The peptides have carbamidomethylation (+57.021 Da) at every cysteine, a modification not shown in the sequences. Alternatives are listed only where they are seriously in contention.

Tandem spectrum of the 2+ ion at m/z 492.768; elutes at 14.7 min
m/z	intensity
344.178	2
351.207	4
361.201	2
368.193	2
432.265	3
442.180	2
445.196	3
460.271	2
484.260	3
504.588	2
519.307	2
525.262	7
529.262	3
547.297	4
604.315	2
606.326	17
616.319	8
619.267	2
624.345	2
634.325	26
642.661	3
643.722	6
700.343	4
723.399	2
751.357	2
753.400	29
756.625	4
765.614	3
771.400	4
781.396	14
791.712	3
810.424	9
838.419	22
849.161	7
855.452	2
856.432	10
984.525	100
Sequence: GRFVSSFGK (very strong)
Modified residues: none | Bond coverage: 7 of 8
Peak assignments:
mz,ion
344.178,b3-NH3
351.207,y3
361.201,b3
460.271,b4
484.260,precursor-NH3++
525.262,y5
547.297,b5
606.326,y6-H2O
616.319,b6-H2O
624.345,y6
634.325,b6
753.400,y7-H2O
771.400,y7
781.396,b7
810.424,a8
838.419,b8
984.525,precursor

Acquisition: The sample originates from Pythium sp. PV So7. The study profiles the secreted/extracellular proteome (secretome) of the human and animal pathogenic oomycete Pythium insidiosum, strain Pi-S, a clinical isolate. Cell-free culture filtrates from cultures grown at ambient (25 °C) and body (37 °C) temperature were analysed in duplicate to find temperature-responsive secreted proteins. Cell-free culture filtrate from Sabouraud dextrose broth cultures (7 days), concentrated, separated by SDS-PAGE, gel lanes cut and in-gel trypsin digested; nano-LC C18 (45 min gradient), micrOTOF-Q II data-dependent MS/MS; Mascot search against the Pi-S genome. Conditions of this sample: strain: Pi-S; material: cell-free culture filtrate; medium: Sabouraud dextrose broth; time: 7 days; treatment: 37 °C (body temperature). Cleaved with trypsin. Instrument used: Bruker Daltonics micrOTOF series.